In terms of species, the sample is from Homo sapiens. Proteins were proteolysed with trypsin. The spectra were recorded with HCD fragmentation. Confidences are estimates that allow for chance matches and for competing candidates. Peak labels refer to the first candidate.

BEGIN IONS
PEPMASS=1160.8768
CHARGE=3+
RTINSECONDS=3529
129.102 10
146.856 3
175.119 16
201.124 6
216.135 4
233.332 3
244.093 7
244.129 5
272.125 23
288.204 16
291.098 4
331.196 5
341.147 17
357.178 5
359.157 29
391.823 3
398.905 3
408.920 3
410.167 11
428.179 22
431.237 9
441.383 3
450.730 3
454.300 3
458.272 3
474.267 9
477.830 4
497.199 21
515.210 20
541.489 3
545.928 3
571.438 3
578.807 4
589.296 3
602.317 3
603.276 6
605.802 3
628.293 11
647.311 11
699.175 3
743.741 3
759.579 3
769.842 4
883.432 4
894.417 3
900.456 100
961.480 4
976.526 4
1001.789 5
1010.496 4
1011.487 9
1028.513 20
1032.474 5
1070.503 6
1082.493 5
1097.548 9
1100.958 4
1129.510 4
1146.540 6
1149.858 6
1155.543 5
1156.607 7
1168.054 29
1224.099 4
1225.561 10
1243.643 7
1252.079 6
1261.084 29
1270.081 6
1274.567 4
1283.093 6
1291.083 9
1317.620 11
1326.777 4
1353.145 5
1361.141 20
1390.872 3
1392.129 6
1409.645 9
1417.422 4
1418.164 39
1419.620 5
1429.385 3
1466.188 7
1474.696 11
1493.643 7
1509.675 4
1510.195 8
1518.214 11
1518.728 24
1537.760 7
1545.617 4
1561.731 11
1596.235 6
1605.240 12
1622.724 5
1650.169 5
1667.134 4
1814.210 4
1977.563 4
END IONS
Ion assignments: 175.119: y1; 201.124: internal IS; 216.135: internal SK; 244.129: a2; 272.125: b2; 341.147: b3-H2O; 359.157: b3; 428.179: b4-H2O; 431.237: y3; 450.730: y8^2; 515.210: b5-H2O; 578.807: y10^2; 628.293: b6-H2O; 647.311: y5; 883.432: y8-NH3; 900.456: y8; 1010.496: y9-H2O; 1011.487: y9-NH3; 1028.513: y9; 1070.503: y29^3; 1129.510: b11-NH3; 1146.540: b11; 1156.607: y10; 1168.054: y20^2; 1225.561: y21^2; 1243.643: y11; 1252.079: y22-H2O^2; 1261.084: y22^2; 1291.083: b23^2; 1317.620: y23^2; 1361.141: y24^2; 1409.645: y25-NH3^2; 1418.164: y25^2; 1466.188: y26-NH3^2; 1474.696: y26^2; 1518.214: y27^2; 1518.728: y27^2 M+1; 1561.731: y28^2; 1596.235: y29-H2O^2; 1605.240: y29^2
Interpretation: (carb)-DISSSLNSLADSNAREFEEESKQPGVSEQQR
ID confidence: 99%
Alternatives: -
Mods: carbamylation on the N-terminus; Elemental formula: C141H226N44O59; Theoretical neutral mass: 3479.6037 Da; Matched intensity: 66%; Backbone bonds with an ion: 17 of 30; Protein: Metastasis-associated protein MTA2 (MTA2, O94776); Position in protein: 50-80; Order not fixed by the main ion series: D1-I2, S12-E20, P24-V26, S27-E28